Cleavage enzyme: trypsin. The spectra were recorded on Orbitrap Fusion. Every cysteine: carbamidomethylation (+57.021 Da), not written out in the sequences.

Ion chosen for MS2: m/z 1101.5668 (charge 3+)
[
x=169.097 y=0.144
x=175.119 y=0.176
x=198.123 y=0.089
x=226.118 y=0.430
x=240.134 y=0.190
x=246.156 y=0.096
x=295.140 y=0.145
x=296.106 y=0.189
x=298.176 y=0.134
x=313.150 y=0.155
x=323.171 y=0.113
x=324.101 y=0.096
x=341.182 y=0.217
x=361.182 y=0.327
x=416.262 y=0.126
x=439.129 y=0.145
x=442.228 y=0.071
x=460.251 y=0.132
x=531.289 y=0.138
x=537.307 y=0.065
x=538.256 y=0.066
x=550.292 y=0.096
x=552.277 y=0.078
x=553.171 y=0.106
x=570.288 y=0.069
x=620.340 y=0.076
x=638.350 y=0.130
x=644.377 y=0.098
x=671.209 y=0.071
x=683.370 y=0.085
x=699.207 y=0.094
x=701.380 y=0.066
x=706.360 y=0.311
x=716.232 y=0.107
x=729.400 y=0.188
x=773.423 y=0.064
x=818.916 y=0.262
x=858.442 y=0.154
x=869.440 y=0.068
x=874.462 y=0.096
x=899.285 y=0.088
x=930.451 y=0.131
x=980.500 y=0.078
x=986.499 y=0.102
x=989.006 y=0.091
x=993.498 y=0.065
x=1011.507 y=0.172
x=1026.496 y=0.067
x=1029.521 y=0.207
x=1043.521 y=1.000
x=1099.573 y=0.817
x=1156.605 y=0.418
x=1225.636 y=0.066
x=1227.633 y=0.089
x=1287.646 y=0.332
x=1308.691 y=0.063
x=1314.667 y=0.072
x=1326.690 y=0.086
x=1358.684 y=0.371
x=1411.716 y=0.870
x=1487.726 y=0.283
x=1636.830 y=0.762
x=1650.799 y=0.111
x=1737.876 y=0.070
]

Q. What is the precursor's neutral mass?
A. Using (m/z − 1.00728) × 3, the mass is 3301.679 Da.

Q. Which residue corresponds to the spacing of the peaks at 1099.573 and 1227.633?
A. The residue matching the gap of 128.060 is glutamine (Q), residue mass 128.059.

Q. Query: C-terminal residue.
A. Arginine, R.

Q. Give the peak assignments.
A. y1+ = 175.119 | y3+ = 361.182 | y4+ = 460.251 | y5+ = 531.289 | y6+ = 644.377 | y7+ = 773.423 | y8+ = 874.462 | y10+ = 1099.573 | y10++ = 550.292 | y11+ = 1227.633 | y12+ = 1314.667 | y13+ = 1411.716 | y13++ = 706.360 | y15+ = 1636.830 | y15++ = 818.916 | y16+ = 1737.876 | y16++ = 869.440 | y19++ = 989.006 | b7+ = 701.380 | b10+ = 930.451 | b11+ = 1029.521 | b13+ = 1225.636 | b14+ = 1326.690 | y19-NH3++ = 980.500 | b6-H2O+ = 570.288 | b7-H2O+ = 683.370 | b11-H2O+ = 1011.507 | b14-H2O+ = 1308.691 | internal-PA = 169.097 | internal-PQ-CO = 198.123 | internal-PQ = 226.118 | internal-PAA = 240.134 | internal-QPS-H2O = 295.140 | internal-PVT = 298.176 | internal-QPS = 313.150 | internal-PQP = 323.171 | internal-TPAA = 341.182 | internal-PVTPAA = 537.307

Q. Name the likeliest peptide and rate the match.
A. LSQGTTLGGDVPVTPAATPQPSQPQTELAVGER - 0.99
Another precursor seems to contribute: CYDNYEAMIGQEGQQGLAR (2+), giving y2+ = 246.156 | b2+ = 324.101 | y4+ = 416.262 | b3+ = 439.129 | b4+ = 553.171 | b5+ = 716.232 | y7+ = 729.400 | y8+ = 858.442 | y9+ = 986.499 | y10+ = 1043.521 | y11+ = 1156.605 | y12+ = 1287.646 | y13+ = 1358.684 | y14+ = 1487.726 | y15+ = 1650.799